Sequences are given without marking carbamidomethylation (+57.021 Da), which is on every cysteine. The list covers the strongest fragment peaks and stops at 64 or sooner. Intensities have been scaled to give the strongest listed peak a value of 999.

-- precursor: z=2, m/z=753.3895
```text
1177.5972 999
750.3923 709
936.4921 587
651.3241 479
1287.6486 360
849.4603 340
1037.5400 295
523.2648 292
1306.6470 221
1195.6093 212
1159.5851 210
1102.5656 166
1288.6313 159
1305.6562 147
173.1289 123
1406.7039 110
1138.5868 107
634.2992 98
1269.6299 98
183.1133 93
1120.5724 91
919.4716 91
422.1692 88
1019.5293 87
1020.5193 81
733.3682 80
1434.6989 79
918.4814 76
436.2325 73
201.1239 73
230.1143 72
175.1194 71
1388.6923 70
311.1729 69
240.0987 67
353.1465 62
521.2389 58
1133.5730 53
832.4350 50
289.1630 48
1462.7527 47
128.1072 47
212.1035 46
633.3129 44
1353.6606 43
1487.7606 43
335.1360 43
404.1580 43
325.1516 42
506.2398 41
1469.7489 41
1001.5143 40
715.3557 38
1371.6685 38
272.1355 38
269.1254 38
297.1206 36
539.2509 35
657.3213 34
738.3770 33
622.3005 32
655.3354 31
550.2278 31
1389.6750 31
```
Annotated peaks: 175.1194 [y1 +R]; 289.1630 [y2 +N]; 436.2325 [y3 +F]; 523.2648 [y4 +S]; 651.3241 [y5 +Q]; 750.3923 [y6 +V]; 849.4603 [y7 +V]; 936.4921 [y8 +S]; 1037.5400 [y9 +T]; 1120.5724 [y10 +T[-18.0106]]; 1177.5972 [y11 +G]; 1305.6562 [y12 +Q]; 1406.7039 [y13 +T]; 201.1239 [b2 +VT]; 657.3213 [b7]; 272.1355 [y2-NH3]; 506.2398 [y4-NH3]; 633.3129 [y5-H2O]; 634.2992 [y5-NH3]; 733.3682 [y6-NH3]; 832.4350 [y7-NH3]; 918.4814 [y8-H2O]; 919.4716 [y8-NH3]; 1019.5293 [y9-H2O]; 1020.5193 [y9-NH3]; 1102.5656 [y10-H2O]; 1159.5851 [y11-H2O]; 1287.6486 [y12-H2O]; 1288.6313 [y12-NH3]; 1388.6923 [y13-H2O]; 1389.6750 [y13-NH3]; 183.1133 [b2-H2O]; 311.1729 [b3-H2O]; 738.3770 [b8-H2O]; 173.1289 [a2]; 212.1035 [int TQ-H2O]; 230.1143 [int TQ]; 269.1254 [int QGT[-18.0106]]
Peptide call: VTQGT[-18.0106]TSVVQSFNR [85%]
Modifications: dehydration on T5
Chemical formula: C64H104N20O22
Precursor mass error: +0.7 ppm
Backbone bonds with an ion: 13 of 13
Neutral mass: 1504.764 Da
Order not fixed by the main ion series: none

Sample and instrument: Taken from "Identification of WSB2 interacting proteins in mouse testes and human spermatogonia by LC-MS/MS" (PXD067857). The study covers Homo sapiens and Mus musculus. Recorded for this sample: material: spermatogonia cell line lysate; treatment: anti-WSB2 pull-down. The protease here was trypsin. Acquisition instrument: Orbitrap Fusion Lumos. Where isotope peaks gave a fragment's charge, it was converted to its singly charged m/z.